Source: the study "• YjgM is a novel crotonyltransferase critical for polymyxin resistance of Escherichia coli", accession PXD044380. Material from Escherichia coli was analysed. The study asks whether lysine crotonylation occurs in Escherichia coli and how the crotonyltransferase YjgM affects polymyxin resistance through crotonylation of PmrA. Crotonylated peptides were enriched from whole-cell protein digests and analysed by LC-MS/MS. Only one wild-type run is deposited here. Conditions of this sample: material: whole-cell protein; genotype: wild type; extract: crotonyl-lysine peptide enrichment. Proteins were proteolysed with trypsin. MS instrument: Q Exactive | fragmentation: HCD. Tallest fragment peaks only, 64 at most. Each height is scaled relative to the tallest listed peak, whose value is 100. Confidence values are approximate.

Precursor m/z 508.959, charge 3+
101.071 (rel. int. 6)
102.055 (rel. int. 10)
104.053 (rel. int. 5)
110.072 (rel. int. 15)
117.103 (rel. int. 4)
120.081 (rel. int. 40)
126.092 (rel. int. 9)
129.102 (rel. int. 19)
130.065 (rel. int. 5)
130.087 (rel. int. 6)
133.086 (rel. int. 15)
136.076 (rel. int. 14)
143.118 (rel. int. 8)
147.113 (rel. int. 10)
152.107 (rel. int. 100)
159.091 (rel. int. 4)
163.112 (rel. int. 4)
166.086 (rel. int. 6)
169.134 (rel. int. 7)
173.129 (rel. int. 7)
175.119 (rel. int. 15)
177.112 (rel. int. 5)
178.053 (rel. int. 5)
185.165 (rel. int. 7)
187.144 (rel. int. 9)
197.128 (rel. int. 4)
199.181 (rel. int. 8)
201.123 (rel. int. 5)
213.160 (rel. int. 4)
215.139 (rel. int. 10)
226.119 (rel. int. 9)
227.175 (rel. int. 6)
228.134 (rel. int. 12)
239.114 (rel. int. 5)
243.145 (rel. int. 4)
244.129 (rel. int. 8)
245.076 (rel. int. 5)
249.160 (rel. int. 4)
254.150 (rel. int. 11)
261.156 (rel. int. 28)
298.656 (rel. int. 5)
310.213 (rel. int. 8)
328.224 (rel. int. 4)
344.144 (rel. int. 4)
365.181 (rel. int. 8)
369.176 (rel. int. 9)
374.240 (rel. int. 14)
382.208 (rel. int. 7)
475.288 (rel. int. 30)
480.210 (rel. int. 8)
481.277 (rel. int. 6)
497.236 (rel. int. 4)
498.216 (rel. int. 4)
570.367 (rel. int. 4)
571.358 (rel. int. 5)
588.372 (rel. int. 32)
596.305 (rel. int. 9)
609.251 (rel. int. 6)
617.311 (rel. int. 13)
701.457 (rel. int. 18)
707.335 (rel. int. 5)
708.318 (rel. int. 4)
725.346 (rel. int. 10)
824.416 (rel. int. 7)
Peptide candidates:
* VQGK[Crotonyl]DEVILTLNK - firm
Modified residues: crotonylation on K4
Molecular formula: C68H117N17O22
From protein: DNA-directed RNA polymerase subunit alpha (rpoA, P0A7Z6)
Location: 92-104
Species: Escherichia coli
Observed mass: 1523.855 Da
Explained peaks: 147.113 [y1], 261.156 [y2], 374.240 [y3], 475.288 [y4], 588.372 [y5], 701.457 [y6], 228.134 [b2], 481.277 [b4], 596.305 [b5], 298.656 [b5^2], 725.346 [b6], 824.416 [b7], 129.102 [y1-H2O], 130.087 [y1-NH3], 243.145 [y2-H2O], 244.129 [y2-NH3], 570.367 [y5-H2O], 707.335 [b6-H2O], 708.318 [b6-NH3], 310.213 [int. ILT-H2O], 328.224 [int. ILT], 344.144 [int. DEV], 369.176 [int. GK[Crotonyl]D], 382.208 [int. QGK[Crotonyl]], 497.236 [int. QGK[Crotonyl]D], 101.071 [Q immonium], 102.055 [E immonium]